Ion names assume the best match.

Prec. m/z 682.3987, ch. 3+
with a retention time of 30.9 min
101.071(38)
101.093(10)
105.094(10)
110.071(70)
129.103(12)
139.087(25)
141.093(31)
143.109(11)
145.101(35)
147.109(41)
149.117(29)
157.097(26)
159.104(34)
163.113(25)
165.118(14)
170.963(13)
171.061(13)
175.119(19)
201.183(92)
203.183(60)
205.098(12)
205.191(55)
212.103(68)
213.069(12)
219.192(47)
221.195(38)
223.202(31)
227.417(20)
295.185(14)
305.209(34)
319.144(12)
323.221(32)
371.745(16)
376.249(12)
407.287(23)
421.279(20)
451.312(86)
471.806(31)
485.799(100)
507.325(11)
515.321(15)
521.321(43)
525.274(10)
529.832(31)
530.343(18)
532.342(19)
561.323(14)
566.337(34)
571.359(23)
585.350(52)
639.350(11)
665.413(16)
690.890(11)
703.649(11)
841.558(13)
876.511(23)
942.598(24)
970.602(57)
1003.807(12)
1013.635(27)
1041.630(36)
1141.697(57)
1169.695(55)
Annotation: y1 +K(itraq8) (451.312); y2 +D (566.337); y3 +V (665.413); y5 +PN (876.511); b1 +(itraq8)-A (376.249); b2 +R (532.342); b4++ +PL (371.745); b5 +V (841.558); b5++ (421.279); b6 +E (970.602); b6++ (485.799); b7 +A (1041.630); b7++ (521.321); b8 +Q (1169.695); b8++ (585.350); b10++ +PN (690.890); b2-NH3 (515.321); a6 (942.598); a7 (1013.635); a8 (1141.697); imm. Q (101.071); intact tag (305.209)
Possible identities: {"(itraq8)-ARPLVEAQPNVDK(itraq8)": "99%"}
Mods: an iTRAQ 8-plex tag on the N-terminus and an iTRAQ 8-plex tag on K13; Molecular formula: C76[13C]14H153N25[15N]2O26; Monoisotopic mass: 2044.1890 Da; Precursor mass error: -7.2 ppm; Source protein: 2-oxoglutarate dehydrogenase complex component E1 (OGDH, A0A8C2QS35); Protein positions: 110-122; Species: Capra hircus; Residues the ladder does not order: P3-L4, P9-N10

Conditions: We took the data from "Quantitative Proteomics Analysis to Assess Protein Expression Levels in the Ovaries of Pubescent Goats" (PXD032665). Organism: Capra hircus. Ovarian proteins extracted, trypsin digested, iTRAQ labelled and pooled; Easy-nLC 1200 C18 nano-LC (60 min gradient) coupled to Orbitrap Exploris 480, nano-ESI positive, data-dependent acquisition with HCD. Recorded for this sample: strain: Anhui white goat; material: ovary; itraq mix: prepubertal and pubertal ovaries. The digestion used trypsin.